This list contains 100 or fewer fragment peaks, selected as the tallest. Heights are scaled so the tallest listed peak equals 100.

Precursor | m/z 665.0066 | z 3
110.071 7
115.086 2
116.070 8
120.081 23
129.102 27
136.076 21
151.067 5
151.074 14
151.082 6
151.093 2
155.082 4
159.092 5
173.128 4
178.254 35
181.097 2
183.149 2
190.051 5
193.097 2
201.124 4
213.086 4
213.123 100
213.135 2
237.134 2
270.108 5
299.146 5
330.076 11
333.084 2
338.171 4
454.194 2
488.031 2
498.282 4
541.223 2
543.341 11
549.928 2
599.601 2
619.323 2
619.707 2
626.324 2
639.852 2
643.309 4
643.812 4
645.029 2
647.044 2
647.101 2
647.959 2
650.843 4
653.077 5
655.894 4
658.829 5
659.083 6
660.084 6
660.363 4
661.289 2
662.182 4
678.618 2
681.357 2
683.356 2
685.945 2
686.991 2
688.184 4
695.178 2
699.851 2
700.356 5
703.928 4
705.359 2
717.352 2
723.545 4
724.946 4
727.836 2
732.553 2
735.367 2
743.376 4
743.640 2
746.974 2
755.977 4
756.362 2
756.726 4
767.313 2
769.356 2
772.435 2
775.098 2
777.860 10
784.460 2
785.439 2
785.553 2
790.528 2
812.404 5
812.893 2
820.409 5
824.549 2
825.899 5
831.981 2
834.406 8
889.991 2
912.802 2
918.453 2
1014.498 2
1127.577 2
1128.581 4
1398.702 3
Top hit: GPDPSSPAFRIEDANLIPP
Conf.: 90%
Modified residues: none
Calculated monoisotopic mass: 1991.9953 Da
Error: +1.4 ppm
Matched intensity: 31%
Backbone bonds with an ion: 8 of 18
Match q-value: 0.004
Protein match: Thrombospondin-1 (THBS1, P07996)
Protein positions: 51-69
Measured neutral mass: 1991.998 Da
Order not fixed by the main ion series: G1-P2, P4-S5, P7-N15
What each peak is: 116.070 y1 +P, 213.123 y2 +P, 155.082 b2 +GP, 270.108 b3 +D, 454.194 b5 +PS, 541.223 b6 +S, 777.860 b15++, 834.406 b16++ +L, 769.356 b15-NH3++, 825.899 b16-NH3++, 120.081 imm. F

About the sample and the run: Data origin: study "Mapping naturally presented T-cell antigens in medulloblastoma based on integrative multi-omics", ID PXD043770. Biological source: Homo sapiens. Conditions of this sample: material: brain tumor tissue; clinical group: medulloblastoma; extract: HLA class II immunoprecipitation (Tü39 and L243). Undigested sample; no protease applied. The fragmentation method was HCD, and the measurements were made on Orbitrap Fusion Lumos.